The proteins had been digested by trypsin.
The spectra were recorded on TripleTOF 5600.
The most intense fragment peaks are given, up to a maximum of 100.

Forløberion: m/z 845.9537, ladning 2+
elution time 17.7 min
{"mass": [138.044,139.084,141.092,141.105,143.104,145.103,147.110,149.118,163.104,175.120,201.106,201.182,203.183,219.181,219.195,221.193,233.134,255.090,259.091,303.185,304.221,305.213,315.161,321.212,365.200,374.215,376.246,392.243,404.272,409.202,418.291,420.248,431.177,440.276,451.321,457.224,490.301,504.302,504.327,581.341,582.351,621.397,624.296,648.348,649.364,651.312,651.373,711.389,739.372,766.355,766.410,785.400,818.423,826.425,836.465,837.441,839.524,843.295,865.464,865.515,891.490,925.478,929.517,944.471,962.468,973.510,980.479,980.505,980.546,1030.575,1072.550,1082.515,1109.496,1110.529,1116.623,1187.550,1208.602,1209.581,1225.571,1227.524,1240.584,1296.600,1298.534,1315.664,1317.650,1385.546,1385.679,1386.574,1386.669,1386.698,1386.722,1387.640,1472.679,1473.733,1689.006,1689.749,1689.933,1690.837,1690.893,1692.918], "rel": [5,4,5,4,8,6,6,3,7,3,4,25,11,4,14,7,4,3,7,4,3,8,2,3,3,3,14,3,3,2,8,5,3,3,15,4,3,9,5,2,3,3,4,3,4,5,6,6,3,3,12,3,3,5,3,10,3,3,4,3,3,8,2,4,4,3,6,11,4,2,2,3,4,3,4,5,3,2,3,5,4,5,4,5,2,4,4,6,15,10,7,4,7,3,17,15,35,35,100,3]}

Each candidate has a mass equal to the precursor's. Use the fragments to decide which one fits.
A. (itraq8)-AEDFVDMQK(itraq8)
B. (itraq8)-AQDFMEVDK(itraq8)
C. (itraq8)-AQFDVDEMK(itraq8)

Answer: C

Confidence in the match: 99%
Labelled peaks: parent+ = 1690.893 | y1+ = 451.321 | b1+ = 376.246 | b4+ = 766.410 | b6+ = 980.505 | parent-NH3++ = 837.441 | b2+ = 504.302 | intact tag = 305.213 | b3+ = 651.373 | y3+ = 711.389 | y4+ = 826.425 | y8+ = 1315.664 | b5+ = 865.464 | b8+ = 1240.584 | y2+ = 582.351